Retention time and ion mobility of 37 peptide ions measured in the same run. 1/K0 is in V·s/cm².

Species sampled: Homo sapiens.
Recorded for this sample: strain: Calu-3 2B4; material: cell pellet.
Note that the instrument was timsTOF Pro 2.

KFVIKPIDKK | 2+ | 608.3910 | 12.3 min | 0.897
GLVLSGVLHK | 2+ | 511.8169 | 29.9 min | 0.893
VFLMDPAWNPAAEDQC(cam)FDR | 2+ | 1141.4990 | 48.5 min | 1.246
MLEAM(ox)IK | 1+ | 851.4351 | 45.6 min | 1.136
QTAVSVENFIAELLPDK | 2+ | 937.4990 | 55.6 min | 1.150
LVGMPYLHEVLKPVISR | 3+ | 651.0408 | 42.9 min | 0.933
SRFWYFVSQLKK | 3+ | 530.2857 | 36.8 min | 0.817
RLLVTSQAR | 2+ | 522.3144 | 12.5 min | 0.870
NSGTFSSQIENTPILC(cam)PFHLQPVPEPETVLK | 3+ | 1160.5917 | 50.4 min | 1.116
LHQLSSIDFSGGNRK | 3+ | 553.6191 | 21.9 min | 0.859
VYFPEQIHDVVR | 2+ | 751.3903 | 35.6 min | 1.048
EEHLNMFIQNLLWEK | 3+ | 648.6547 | 50.0 min | 0.849
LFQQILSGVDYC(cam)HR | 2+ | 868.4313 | 39.8 min | 1.137
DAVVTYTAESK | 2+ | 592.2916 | 20.3 min | 0.892
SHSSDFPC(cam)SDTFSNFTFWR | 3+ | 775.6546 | 46.2 min | 0.917
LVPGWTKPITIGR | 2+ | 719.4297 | 35.8 min | 1.031
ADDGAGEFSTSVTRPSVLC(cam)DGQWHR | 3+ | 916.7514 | 35.8 min | 1.047
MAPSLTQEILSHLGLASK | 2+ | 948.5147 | 50.7 min | 1.231
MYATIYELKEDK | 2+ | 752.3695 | 29.6 min | 1.076
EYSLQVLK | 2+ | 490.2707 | 31.7 min | 0.853
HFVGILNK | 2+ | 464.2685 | 21.6 min | 0.814
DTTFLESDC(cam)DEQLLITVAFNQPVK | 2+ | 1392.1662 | 54.1 min | 1.384
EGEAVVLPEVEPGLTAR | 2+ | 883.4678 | 41.9 min | 1.119
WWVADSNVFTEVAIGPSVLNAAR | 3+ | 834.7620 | 54.5 min | 1.077
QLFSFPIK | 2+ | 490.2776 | 42.8 min | 0.827
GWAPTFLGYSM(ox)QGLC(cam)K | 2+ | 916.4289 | 43.9 min | 1.126
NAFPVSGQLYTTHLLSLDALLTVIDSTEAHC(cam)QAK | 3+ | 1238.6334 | 55.1 min | 1.384
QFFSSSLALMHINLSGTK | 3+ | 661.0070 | 46.5 min | 0.951
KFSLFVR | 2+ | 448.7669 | 28.5 min | 0.828
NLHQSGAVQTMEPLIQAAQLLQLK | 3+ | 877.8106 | 52.0 min | 0.994
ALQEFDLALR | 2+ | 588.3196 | 40.9 min | 0.884
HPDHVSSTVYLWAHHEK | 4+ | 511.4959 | 20.0 min | 0.779
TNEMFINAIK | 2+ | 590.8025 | 35.8 min | 0.905
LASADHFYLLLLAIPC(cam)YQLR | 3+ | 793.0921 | 54.7 min | 1.048
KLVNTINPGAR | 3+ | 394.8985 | 16.5 min | 0.757
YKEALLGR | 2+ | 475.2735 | 16.1 min | 0.821
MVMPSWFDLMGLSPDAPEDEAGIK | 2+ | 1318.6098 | 56.3 min | 1.345